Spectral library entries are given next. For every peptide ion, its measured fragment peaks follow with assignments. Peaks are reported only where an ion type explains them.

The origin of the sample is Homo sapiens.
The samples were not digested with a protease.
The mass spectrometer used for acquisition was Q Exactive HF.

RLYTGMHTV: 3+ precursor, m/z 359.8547
86.097; 54 Imm-L/I
104.054; 33 Imm-M
110.072; 52 Imm-H
112.087; 5 Imm-R-NH3
136.076; 100 Imm-Y
201.124; 26 y2-H2O
242.198; 15 a2
270.193; 52 b2
326.129; 15 internal-GMH
338.183; 20 y3-H2O
356.193; 13 y3
405.262; 32 a3
427.177; 10 internal-TGMH
433.256; 49 b3
516.294; 5 b4-H2O
526.246; 10 y5-H2O
544.256; 15 y5
573.318; 5 b5-H2O
704.357; 12 b6-H2O
Reliability: 0.99

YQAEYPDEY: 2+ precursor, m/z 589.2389
84.045; 28 Imm-E-H2O
101.072; 13 Imm-Q
102.056; 44 Imm-E
136.076; 98 Imm-Y
182.082; 100 y1
292.129; 28 b2
293.114; 44 y2-H2O
329.145; 6 internal-QAE
342.130; 23 internal-PDE
363.167; 22 b3
376.152; 6 internal-YPD
492.210; 8 b4
505.194; 8 y4-H2O
523.204; 16 y4
655.271; 18 b5
Reliability: 0.99

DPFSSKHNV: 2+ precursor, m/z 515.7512
72.081; 80 Imm-V
84.081; 100 Imm-K-NH3
88.040; 12 a1
110.071; 60 Imm-H
120.081; 92 Imm-F
185.092; 86 a2
213.086; 58 b2
215.102; 15 y2-NH3
232.129; 19 y2
245.128; 16 internal-PF
252.109; 7 internal-HN
342.144; 8 b3-H2O
360.155; 18 b3
369.187; 55 y3
400.192; 19 b7(2+)
449.231; 7 y8-H2O(2+)
584.312; 17 y5
654.318; 7 y6-NH3
671.346; 76 y6
818.413; 57 y7
915.466; 69 y8
Reliability: 0.99

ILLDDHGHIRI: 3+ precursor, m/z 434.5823
110.072; 85 Imm-H
199.180; 79 a2
229.119; 9 internal-LD
271.176; 9 y2-NH3
288.203; 12 y2
401.289; 12 y3
424.228; 8 y7(2+)
481.744; 31 y8(2+)
529.279; 10 y9-H2O(2+)
538.345; 10 y4
595.370; 94 y5
732.427; 72 y6
847.446; 11 y7
962.482; 37 y8
1075.564; 100 y9
Reliability: 0.99

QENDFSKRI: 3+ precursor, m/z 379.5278
84.045; 100 Imm-E-H2O
84.082; 31 Imm-K-NH3
86.097; 60 Imm-L/I
87.056; 6 Imm-N
88.040; 10 Imm-D
101.072; 7 a1
102.056; 14 Imm-E
120.081; 86 Imm-F
240.098; 8 b2-H2O
241.083; 6 b2-NH3
252.169; 3 y4(2+)
288.203; 11 y2
354.141; 10 b3-H2O
372.236; 3 internal-SKR
373.525; 3 prec-H2O(3+)
416.299; 12 y3
440.239; 3 y7(2+)
469.169; 20 b4-H2O
470.152; 3 b4-NH3
503.330; 57 y4
650.398; 30 y5
765.425; 4 y6
1005.473; 6 b8
Reliability: 0.99